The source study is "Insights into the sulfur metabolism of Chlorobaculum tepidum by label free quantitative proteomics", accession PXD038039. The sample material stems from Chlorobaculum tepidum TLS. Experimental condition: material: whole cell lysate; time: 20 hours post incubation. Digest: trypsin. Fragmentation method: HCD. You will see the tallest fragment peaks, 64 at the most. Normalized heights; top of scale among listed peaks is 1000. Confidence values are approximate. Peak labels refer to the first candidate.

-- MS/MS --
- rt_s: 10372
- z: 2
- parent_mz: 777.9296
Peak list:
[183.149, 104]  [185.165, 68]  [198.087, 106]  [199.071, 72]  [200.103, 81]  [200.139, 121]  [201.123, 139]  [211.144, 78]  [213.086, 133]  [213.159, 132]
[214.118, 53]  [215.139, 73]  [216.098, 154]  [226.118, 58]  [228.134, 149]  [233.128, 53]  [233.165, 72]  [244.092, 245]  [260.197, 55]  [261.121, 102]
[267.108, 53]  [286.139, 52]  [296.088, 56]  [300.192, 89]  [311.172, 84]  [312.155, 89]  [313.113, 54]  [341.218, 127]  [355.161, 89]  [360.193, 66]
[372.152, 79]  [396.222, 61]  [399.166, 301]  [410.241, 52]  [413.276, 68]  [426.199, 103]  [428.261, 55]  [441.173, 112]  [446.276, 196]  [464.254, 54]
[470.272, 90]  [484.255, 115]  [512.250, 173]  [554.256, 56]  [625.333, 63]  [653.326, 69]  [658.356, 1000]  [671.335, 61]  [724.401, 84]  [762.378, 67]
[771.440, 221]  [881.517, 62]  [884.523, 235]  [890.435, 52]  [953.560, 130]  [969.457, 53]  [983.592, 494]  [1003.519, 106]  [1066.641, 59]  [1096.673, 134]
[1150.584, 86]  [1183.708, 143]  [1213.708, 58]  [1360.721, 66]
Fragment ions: y5 658.356 | y8 983.592 | int. PDW 399.166 | b3 244.092 | y7 884.523 | y6 771.440 | y3 446.276 | int. IPDW 512.250 | a3 216.098 | y10 1183.708 | int. SI 201.123 | y9 1096.673 | int. PD 213.086 | int. IV 213.159 | b5-H2O 441.173 | int. IP-CO 183.149 | int. SIV 300.192 | int. AQ 200.103 | b4 372.152 | int. IP 211.144 | b7-H2O 653.326 | int. IV-CO 185.165 | int. SIVI 413.276 | b7 671.335 | b6-H2O 554.256 | y2 260.197
Candidates, best first:
  DGAQSIVIIPDWLK, 0.99
Mods: none
Chemical formula: C72H115N17O21
Calculated monoisotopic mass: 1553.8453 Da
Bond coverage: 9 of 13
From protein: Lipoprotein signal peptidase (lspA, Q8KBH7)
Position in protein: 28-41
Protein's organism: Chlorobaculum tepidum
Residues whose order the peaks leave open: D1-A3, P10-D11, L13-K14